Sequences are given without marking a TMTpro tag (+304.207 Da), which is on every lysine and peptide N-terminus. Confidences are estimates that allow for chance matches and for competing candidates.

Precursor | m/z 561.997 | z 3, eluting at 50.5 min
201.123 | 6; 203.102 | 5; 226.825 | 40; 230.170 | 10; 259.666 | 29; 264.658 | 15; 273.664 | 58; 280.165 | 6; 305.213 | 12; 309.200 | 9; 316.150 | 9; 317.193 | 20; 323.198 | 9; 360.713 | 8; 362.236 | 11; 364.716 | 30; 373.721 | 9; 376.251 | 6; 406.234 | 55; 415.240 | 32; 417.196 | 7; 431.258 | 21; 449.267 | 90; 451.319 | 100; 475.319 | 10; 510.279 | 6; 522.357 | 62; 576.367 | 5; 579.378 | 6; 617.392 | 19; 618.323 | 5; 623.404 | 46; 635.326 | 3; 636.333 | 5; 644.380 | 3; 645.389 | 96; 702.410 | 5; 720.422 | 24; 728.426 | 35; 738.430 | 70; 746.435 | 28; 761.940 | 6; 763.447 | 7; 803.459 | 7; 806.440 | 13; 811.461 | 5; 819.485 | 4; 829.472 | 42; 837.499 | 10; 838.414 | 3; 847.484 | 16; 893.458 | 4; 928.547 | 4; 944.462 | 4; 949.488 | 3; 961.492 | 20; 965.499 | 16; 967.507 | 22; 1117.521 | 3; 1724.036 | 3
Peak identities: 201.123 VT internal | 203.102 TT internal | 305.213 tag ion | 316.150 TVD internal | 360.713 y4-H2O++ | 362.236 b1 | 417.196 TTVD internal | 431.258 b2-H2O | 449.267 b2 | 451.319 y1 | 522.357 y2 | 617.392 a4 | 623.404 y3 | 645.389 b4 | 720.422 y4-H2O | 728.426 b5-H2O | 738.430 y4 | 746.435 b5 | 819.485 y5-H2O | 829.472 b6-H2O | 837.499 y5 | 847.484 b6 | 928.547 b7-H2O
Sequence: GSPVTTVDTAK
Estimated confidence: near certain
Mods: only the fixed ones; Elemental formula: C61[13C]14H128N14[15N]4O24; Theoretical neutral mass: 1682.9700 Da; Intensity explained: 60%; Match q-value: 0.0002; Order not shown by the fragments: P3-V4

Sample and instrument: For digestion, trypsin was used. Instrument: Orbitrap Fusion Lumos.